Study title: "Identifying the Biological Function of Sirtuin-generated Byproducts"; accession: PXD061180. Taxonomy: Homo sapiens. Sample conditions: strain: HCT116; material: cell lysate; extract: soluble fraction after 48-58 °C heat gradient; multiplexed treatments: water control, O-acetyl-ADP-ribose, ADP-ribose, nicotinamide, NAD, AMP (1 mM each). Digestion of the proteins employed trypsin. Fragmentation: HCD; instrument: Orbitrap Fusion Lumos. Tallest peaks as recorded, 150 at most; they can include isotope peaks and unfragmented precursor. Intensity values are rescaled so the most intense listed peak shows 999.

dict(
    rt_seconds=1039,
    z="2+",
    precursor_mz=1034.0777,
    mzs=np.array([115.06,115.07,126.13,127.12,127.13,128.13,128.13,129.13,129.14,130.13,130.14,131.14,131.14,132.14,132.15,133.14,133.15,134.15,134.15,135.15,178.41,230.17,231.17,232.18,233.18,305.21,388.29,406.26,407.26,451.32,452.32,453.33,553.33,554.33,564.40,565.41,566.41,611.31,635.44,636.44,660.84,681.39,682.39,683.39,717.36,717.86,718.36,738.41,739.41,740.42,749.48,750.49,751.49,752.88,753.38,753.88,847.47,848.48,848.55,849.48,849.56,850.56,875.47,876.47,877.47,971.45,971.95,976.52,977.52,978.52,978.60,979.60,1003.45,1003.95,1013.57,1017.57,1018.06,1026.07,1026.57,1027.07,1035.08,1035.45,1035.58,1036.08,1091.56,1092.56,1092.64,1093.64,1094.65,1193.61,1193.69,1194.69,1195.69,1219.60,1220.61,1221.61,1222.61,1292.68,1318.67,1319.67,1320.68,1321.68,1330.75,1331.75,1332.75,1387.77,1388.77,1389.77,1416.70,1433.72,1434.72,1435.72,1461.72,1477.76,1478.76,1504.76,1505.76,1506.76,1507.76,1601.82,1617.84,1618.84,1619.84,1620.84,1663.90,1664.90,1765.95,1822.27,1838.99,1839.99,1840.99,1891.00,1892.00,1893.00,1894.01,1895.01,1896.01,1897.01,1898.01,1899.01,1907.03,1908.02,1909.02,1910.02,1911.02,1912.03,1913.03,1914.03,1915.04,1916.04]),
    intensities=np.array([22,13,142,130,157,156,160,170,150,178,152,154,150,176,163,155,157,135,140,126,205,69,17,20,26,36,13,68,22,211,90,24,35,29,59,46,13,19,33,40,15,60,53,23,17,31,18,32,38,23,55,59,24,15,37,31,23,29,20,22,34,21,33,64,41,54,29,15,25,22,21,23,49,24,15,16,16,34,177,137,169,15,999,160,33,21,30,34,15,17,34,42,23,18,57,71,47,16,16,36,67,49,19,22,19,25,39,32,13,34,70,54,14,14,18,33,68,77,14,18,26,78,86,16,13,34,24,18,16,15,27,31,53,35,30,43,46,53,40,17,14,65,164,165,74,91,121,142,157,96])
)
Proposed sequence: [TMTpro]-TFQGHTNEVNAIK[TMTpro]
Match probability: 99%
Molecular formula: C79[13C]14H149N21[15N]4O27; Monoisotopic mass: 2066.1406 Da; Share of listed intensity explained: 38%; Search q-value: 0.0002; Residues whose order the peaks leave open: N7-E8
What each peak is:
126.13,tag reporter
127.12,tag reporter
127.13,tag reporter
128.13,tag reporter
128.13,tag reporter
129.13,tag reporter
129.14,tag reporter
130.13,tag reporter
130.14,tag reporter
131.14,tag reporter
131.14,tag reporter
132.14,tag reporter
132.15,tag reporter
133.14,tag reporter
133.15,tag reporter
134.15,tag reporter
134.15,tag reporter
135.15,tag reporter
305.21,tag ion
406.26,b1
407.26,b1 iso1
451.32,y1
452.32,y1 iso1
453.33,y1 iso2
553.33,b2
564.40,y2
635.44,y3
681.39,b3
682.39,b3 iso1
683.39,b3 iso2
738.41,b4
749.48,y4
847.47,a5
848.55,y5
875.47,b5
976.52,b6
1219.60,b8
1318.67,b9